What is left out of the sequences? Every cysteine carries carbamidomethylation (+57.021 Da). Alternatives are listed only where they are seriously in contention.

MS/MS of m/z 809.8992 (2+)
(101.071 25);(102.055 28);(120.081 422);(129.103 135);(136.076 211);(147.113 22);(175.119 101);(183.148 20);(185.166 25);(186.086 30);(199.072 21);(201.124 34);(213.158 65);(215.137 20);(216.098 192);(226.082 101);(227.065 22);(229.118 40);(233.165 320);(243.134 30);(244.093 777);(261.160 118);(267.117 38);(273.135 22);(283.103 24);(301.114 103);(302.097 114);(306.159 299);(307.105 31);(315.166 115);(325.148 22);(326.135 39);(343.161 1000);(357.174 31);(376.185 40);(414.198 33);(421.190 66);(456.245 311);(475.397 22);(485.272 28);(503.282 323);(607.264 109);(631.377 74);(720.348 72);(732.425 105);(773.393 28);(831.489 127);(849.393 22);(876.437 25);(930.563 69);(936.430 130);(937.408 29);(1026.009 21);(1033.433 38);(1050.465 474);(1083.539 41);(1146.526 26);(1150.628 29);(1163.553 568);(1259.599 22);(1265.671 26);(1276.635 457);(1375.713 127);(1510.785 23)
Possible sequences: {"NEVIINSEIWDMR": "99%"}
PTMs: none
Mass error: +1.1 ppm
Matched intensity: 66%
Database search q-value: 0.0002
Taxon: Arabidopsis thaliana
Ion assignments: 175.119 (y1), 306.159 (y2), 421.190 (y3), 607.264 (y4), 720.348 (y5), 849.393 (y6), 936.430 (y7), 1050.465 (y8), 1163.553 (y9), 1276.635 (y10), 1375.713 (y11), 244.093 (b2), 343.161 (b3), 456.245 (b4), 1033.433 (y8-NH3), 1146.526 (y9-NH3), 1259.599 (y10-NH3), 226.082 (b2-H2O), 227.065 (b2-NH3), 325.148 (b3-H2O), 326.135 (b3-NH3), 216.098 (a2), 315.166 (a3), 185.166 (internal-VI-CO), 201.124 (internal-EV-CO), 213.158 (internal-VI), 215.137 (internal-EI-CO), 229.118 (internal-EV), 243.134 (internal-EI), 102.055 (immonium E)
Probably mixed in: FLDGQLELDEDGYVVTKPGTTK, charge 3, m/z 809.08; its peaks: 147.113 (y1), 261.160 (b2), 376.185 (b3), 503.282 (y5), 631.377 (y6), 732.425 (y7), 831.489 (y8), 930.563 (y9), 1265.671 (y12)

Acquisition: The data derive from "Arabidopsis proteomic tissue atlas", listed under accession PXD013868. The sample under study is from Arabidopsis thaliana. Recorded for this sample: strain: Columbia-0; genotype: wild type. For digestion, trypsin was used. Instrument used: Q Exactive HF. Fragmentation used: HCD.